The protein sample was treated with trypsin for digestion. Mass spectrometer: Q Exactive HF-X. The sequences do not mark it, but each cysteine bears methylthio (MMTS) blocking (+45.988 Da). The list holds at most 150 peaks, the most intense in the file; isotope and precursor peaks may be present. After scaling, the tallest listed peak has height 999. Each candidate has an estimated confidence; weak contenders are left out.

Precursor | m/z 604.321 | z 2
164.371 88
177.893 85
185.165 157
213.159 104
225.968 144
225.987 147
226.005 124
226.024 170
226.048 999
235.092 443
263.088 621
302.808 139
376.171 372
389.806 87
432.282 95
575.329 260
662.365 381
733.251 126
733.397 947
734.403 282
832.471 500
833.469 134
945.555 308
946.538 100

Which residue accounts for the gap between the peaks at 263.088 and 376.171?
The interval measures 113.083 and matches leucine or isoleucine (L/I), residue mass 113.084.

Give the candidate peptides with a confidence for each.
1) CILVASPGFVR, high, 99%

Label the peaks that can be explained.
[(575.329, "y5"), (662.365, "y6"), (733.397, "y7"), (832.471, "y8"), (945.555, "y9"), (263.088, "b2"), (376.171, "b3"), (235.092, "a2"), (185.165, "internal LV-CO"), (213.159, "internal LV"), (734.403, "y7+i"), (833.469, "y8+i")]

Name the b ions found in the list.
b2 and b3.

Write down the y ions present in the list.
y5, y6, y7, y8 and y9.

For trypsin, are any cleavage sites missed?
Count: 0.

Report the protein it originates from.
Protein pelota homolog (PELO, Q9BRX2), residues 204 to 214.